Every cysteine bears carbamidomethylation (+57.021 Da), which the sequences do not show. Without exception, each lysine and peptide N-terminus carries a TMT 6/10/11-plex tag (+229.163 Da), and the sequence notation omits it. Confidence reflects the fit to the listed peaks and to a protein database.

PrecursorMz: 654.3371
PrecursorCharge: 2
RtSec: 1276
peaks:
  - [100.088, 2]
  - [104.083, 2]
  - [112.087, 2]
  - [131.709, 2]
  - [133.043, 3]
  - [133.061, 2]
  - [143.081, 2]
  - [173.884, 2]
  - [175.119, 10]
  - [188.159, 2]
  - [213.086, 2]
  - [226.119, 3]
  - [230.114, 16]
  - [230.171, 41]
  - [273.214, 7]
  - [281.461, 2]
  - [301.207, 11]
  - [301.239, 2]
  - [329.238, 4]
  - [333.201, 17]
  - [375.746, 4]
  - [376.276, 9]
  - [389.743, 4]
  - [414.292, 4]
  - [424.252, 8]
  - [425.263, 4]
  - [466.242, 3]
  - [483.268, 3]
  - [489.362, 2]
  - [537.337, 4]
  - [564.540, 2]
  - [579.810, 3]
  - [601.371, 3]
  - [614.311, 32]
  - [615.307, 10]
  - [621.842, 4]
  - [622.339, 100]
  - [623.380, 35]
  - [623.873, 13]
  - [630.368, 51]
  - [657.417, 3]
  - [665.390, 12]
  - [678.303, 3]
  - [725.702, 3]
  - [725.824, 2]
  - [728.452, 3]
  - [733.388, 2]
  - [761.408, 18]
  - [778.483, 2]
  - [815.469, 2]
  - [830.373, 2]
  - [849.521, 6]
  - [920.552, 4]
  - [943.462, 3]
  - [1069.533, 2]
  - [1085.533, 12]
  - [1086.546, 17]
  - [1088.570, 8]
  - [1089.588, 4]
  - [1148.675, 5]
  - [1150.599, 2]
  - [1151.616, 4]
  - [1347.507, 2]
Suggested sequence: ALTDMPQM[+15.9949]R
Reliability: 0.95
Error: +1.5 ppm | Explained intensity: 51% | Protein match: Fibrinogen alpha chain (FGA, P02671) | Organism: Homo sapiens | Observed mass: 1306.660 Da | Order not fixed by the main ion series: T3-D4, P6-M8
Peak assignments:
p-CH4SO^2	622.339
b4	630.368
whole tag	230.171
y5-CH4SO	614.311
b5	761.408
b1	301.207
y1	175.119
a1	273.214
b2	414.292
y8-CH4SO	943.462
y4-CH4SO	483.268
y5	678.303
imm(R-NH3)	112.087

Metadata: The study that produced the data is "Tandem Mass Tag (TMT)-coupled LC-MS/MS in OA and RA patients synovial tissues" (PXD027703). The sample was obtained from Homo sapiens. Synovial tissue lysed in SDT buffer (SDS, Tris, DTT), trypsin digestion, TMT labelling, high pH reversed-phase fractionation into fractions, LC-MS/MS on Q Exactive. Experimental condition: run type: fraction series; material: synovial tissue; mixed groups: rheumatoid arthritis pools and osteoarthritis pools; extract: high pH reversed-phase peptide fraction. Protease: trypsin. The measurements used Q Exactive as the mass spectrometer and HCD for fragmentation.